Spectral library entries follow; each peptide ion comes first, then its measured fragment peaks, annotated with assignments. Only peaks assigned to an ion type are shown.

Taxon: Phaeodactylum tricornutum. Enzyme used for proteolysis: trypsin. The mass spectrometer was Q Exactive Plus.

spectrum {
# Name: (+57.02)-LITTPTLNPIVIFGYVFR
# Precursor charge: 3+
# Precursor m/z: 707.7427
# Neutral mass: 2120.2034
ProductMz          Relative intensity label
171.111            0.16               b1
175.118            0.20               y1
181.096            0.07               internal TP-H2O
183.148            0.51               internal PI-CO
199.106            0.05               internal TP
211.143            0.25               internal PI
228.132            0.08               internal LN
256.200            0.91               a2
284.194            0.34               b2
305.159            0.05               y2-NH3
310.210            0.13               internal PIV
320.159            0.06               internal GYV
367.232            0.15               b3-H2O
385.245            0.06               b3
426.233            0.49               internal PTLN
468.281            0.36               b4-H2O
486.289            0.05               b4
523.284            0.05               internal PTLNP
584.317            0.14               y4
641.337            0.61               y5
666.377            0.13               b6-H2O
684.388            0.07               b6
788.405            0.62               y6
901.489            0.72               y7
911.513            0.22               b8
1000.557           1.00               y8
1113.646           0.14               y9
1210.691           0.43               y10
}
Confidence: strong